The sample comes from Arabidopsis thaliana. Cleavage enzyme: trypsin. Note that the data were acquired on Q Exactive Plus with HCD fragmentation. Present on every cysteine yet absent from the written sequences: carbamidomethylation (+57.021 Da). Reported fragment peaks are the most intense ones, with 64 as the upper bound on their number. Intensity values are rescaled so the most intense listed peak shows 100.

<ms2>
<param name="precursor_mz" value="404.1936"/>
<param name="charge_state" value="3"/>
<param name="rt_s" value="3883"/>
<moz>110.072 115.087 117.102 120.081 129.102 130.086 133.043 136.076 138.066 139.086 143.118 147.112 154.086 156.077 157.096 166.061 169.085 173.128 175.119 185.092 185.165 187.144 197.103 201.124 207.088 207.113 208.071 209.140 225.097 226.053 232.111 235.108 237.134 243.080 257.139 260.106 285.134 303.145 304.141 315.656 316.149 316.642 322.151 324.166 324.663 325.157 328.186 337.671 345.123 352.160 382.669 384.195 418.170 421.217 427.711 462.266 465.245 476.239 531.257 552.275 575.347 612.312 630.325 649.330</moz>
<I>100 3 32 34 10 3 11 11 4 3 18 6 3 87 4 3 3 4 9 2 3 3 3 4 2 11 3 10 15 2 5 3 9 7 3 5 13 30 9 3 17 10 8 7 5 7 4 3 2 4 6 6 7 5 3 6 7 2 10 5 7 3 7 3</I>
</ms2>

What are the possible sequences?
VCPSHVLDFH
Conf.: confident, 99%

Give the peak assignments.
110.072: imm(H), 156.077: y1+, 120.081: imm(F), 303.145: y2+, 225.097: int(SH), 285.134: y2-H2O+, 133.043: imm(C(cam)), 531.257: y4+, 209.140: int(HV-CO), 304.141: int(PSH-H2O), 237.134: int(HV), 322.151: int(PSH), 465.245: int(HVLD), 324.166: int(SHV), 418.170: y3+, 630.325: y5+, 384.195: y6++, 260.106: b2+, 232.111: a2+, 421.217: int(PSHV), 138.066: y1-H2O+, 328.186: int(VLD), 157.096: int(PS-CO), 649.330: int(PSHVLD), 612.312: y5-H2O+, 197.103: int(SH-CO), 427.711: y7++, 185.092: int(PS), 345.123: int(CPS), 476.239: y8++, 207.088: int(SH-H2O)

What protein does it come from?
Beta carbonic anhydrase 2, chloroplastic (BCA2, P42737), residues 167 to 176; the same sequence is also encoded elsewhere (other genes: 4).

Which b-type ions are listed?
b2.